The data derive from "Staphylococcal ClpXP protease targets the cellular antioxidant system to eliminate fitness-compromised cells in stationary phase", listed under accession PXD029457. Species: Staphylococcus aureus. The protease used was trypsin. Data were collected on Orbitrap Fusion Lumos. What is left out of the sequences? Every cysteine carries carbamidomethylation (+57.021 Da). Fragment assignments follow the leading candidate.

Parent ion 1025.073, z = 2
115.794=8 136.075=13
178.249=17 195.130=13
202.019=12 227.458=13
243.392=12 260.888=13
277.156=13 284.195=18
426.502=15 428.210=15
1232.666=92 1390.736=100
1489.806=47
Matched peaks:
1232.666 → y(11)+
1390.736 → y(13)+ +GT
1489.806 → y(14)+ +V
284.195 → b(3)+ +AVL
277.156 → internal LY
136.075 → immonium Y
Suggested sequence: AVLYLVGTPIGNLADITYR
Certainty: 0.60